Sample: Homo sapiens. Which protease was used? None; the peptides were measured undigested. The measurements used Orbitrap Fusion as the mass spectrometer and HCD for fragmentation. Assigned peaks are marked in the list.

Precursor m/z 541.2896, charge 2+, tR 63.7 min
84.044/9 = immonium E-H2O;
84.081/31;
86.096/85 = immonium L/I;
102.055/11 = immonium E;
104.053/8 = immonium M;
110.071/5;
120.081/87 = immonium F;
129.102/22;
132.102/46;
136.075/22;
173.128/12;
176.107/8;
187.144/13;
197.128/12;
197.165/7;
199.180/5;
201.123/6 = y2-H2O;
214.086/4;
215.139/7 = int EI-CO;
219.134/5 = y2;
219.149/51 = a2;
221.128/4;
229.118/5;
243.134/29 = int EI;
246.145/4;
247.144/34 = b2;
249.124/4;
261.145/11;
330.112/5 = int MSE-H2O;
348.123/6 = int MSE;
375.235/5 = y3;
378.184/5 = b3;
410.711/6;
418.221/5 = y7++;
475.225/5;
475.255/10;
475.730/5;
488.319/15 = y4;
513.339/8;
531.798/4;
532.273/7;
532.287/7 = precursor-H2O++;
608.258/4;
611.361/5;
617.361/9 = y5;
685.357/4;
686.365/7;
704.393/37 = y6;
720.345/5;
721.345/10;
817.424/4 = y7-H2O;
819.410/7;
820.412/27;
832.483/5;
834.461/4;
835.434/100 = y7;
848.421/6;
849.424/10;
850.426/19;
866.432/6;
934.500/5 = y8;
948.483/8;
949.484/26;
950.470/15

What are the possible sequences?
FVMSEIRTV
Est. probability: 0.99
Next best: -

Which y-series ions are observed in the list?
y2, y3, y4, y5, y6, y7 and y8.

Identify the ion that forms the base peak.
The ion y7 gives the peak at m/z 835.434; it corresponds to the last 7 residues (MSEIRTV), charge 1+.

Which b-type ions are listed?
b2 and b3.

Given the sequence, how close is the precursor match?
Calc. m/z 541.2892, error +0.8 ppm.